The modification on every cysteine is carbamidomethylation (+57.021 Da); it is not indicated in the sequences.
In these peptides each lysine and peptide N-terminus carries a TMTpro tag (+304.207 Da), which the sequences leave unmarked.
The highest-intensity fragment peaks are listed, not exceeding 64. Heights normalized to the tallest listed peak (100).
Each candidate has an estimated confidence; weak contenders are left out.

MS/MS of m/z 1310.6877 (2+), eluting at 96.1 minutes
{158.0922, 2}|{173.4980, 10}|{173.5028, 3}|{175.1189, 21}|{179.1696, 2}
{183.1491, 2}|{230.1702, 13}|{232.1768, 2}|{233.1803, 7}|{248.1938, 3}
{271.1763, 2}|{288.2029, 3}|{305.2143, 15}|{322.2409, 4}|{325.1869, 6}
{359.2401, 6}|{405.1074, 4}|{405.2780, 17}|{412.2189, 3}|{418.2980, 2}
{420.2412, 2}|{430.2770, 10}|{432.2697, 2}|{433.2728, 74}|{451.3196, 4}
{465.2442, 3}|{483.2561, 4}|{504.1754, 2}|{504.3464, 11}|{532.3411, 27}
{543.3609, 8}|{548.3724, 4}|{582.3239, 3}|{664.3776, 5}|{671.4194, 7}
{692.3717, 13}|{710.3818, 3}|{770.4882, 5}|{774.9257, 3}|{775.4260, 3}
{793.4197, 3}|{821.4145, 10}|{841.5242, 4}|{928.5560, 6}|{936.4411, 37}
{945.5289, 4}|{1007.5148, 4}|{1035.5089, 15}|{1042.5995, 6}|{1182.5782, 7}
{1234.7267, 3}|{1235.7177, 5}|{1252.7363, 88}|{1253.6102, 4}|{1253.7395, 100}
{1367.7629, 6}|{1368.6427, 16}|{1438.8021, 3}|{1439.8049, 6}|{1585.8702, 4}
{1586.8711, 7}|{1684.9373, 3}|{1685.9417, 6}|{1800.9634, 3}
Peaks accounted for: y1 +R 175.12, y2 +L 288.20, y3 +A 359.24, y4 +A 430.28, y5 +L 543.36, y6 +Q 671.42, y7 +V 770.49, y8 +A 841.52, y9 +S 928.56, y10 +N 1042.60, y12 +PL 1252.74, y13 +D 1367.76, y14 +A 1438.80, y15 +F 1585.87, y16 +V 1684.94, b1 +Q 433.27, b2 +V 532.34, b3 +C 692.37, b4 +E 821.41, b5 +D 936.44, b6 +V 1035.51, b7 +F 1182.58, b8 +A 1253.61, b9 +D 1368.64, y1-17 158.09, y2-17 271.18, y12-18 1234.73, y12-17 1235.72, a1 405.28, a2 504.35, a3 664.38, a4 793.42, a6 1007.51, internal-PLN 325.19, internal-CED 405.11, internal-PLNS 412.22, internal-PLNSA 483.26, internal-VCED 504.18, internal-PLNSAV 582.32, tag ion 305.21, y12 iso1 1253.74
Likeliest peptide: QVCEDVFADPLNSAVQLAALR
Reliability: secure
PTMs: only the fixed ones
Molecular formula: C108[13C]7H187N29[15N]2O36S
Mass error: -1.6 ppm
Explained intensity: 85%
Bonds covered: 19 of 20
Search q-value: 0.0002
Protein's organism: Rattus norvegicus
Order taken from the database: P10-L11

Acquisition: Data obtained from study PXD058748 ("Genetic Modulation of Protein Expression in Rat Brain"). Sample origin: Rattus norvegicus. Sample conditions: material: whole brain. The protease used was trypsin. For these measurements the instrument was Orbitrap Fusion and fragmentation was done by HCD.